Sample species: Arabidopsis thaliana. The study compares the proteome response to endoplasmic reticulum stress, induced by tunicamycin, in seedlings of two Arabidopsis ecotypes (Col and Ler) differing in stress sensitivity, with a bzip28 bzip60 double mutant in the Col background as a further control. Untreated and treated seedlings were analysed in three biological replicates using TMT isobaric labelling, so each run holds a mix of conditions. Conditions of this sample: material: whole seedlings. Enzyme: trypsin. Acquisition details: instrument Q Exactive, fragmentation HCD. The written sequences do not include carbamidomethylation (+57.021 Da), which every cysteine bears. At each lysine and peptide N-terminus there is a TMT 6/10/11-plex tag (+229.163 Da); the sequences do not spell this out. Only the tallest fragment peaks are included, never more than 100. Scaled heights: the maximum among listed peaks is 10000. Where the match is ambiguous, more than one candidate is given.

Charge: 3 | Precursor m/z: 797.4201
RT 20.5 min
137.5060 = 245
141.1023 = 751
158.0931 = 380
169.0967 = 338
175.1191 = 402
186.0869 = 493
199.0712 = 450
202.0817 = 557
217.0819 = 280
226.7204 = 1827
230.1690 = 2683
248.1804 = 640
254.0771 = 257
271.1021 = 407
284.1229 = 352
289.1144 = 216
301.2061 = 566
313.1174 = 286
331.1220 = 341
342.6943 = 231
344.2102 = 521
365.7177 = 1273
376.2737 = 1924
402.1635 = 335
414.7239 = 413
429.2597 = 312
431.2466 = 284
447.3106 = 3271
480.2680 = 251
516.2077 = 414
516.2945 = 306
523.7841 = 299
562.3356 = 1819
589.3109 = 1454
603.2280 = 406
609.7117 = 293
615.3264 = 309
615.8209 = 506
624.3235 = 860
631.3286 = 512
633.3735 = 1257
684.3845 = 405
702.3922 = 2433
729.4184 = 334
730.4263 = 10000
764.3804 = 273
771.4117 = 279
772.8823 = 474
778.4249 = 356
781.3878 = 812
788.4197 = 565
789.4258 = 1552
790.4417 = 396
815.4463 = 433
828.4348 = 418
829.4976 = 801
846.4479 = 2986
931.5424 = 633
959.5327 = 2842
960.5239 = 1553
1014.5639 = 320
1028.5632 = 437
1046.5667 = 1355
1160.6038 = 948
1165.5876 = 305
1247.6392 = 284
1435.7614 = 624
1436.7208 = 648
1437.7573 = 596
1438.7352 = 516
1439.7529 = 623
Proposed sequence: NSGTLSGLSNSENAVPADAK [0.99]
Chemical formula: C94[13C]8H170N26[15N]2O37 | Theoretical neutral mass: 2389.2491 Da | Precursor error: -4.4 ppm | Intensity explained: 76% | Bonds covered: 17 of 19 | Neutral mass: 2389.238 Da | Order taken from the database: G3-T4, N13-A14
Fragment matches:
y5 730.4263
y2 447.3106
b7 846.4479
b8 959.5327
tag ion 230.1690
b5 702.3922
y1 376.2737
y3 562.3356
b8+i 960.5239
b6 789.4258
b4 589.3109
b9 1046.5667
y5(2+) 365.7177
y4 633.3735
b10 1160.6038
y6 829.4976
internal PA-CO 141.1023
a8 931.5424
internal SN 202.0817
b1 344.2102
y10(2+) 615.8209
internal NA 186.0869
internal SE-H2O 199.0712
b9-H2O 1028.5632
b7-H2O 828.4348
internal SNS-H2O 271.1021
b5-H2O 684.3845
b6+i 790.4417
internal NA-CO 158.0931
internal PAD 284.1229
internal NSE 331.1220
internal PA 169.0967
internal SENA 402.1635
y8 1014.5639
internal NSE-H2O 313.1174
b2 431.2466
b11 1247.6392
internal SE 217.0819
b6-H2O 771.4117
internal SNS 289.1144